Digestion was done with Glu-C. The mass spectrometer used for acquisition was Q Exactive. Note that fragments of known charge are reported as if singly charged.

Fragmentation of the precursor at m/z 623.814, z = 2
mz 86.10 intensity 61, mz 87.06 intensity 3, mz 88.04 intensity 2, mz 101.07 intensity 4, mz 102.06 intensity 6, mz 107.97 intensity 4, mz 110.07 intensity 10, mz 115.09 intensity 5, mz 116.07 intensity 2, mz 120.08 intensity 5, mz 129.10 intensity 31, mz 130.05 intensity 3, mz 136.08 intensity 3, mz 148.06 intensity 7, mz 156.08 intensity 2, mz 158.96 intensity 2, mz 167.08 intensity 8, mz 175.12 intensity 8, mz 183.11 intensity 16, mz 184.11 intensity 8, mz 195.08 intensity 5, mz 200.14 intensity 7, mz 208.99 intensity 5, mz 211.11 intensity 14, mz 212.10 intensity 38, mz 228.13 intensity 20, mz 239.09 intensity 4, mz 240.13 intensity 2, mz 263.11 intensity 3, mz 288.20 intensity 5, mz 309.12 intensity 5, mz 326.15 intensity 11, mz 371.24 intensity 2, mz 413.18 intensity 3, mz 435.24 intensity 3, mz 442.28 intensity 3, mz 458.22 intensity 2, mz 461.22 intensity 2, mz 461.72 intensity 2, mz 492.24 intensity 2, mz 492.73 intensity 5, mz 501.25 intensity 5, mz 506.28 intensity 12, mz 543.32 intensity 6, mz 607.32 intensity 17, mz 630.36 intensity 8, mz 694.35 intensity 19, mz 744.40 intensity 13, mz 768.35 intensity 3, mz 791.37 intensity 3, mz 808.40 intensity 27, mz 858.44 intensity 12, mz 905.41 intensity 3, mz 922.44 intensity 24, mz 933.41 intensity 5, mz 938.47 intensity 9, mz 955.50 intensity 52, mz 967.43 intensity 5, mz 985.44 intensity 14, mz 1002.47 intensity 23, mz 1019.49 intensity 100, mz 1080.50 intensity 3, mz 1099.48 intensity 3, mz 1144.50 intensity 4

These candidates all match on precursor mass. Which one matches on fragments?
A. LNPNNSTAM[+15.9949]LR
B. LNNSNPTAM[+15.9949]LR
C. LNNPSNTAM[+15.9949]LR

LNPNNSTAM[+15.9949]LR, choice A. Matched ions (b and y): 11 for A, 7 for B and 8 for C.

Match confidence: 99%
Ions assigned: 175.12: y1 | 288.20: y2 | 435.24: y3 | 506.28: y4 | 607.32: y5 | 694.35: y6 | 808.40: y7 | 922.44: y8 | 461.72: y8 2+ | 1019.49: y9 | 228.13: b2 | 371.24: y3-CH4SO | 442.28: y4-CH4SO | 543.32: y5-CH4SO | 630.36: y6-CH4SO | 744.40: y7-CH4SO | 791.37: y7-NH3 | 858.44: y8-CH4SO | 905.41: y8-NH3 | 955.50: y9-CH4SO | 1002.47: y9-NH3 | 501.25: y9-H2O 2+ | 211.11: b2-NH3 | 200.14: a2 | 184.11: internal NP-CO | 212.10: internal NP | 326.15: internal NPN | 413.18: internal PNNS | 86.10: L/I immonium | 87.06: N immonium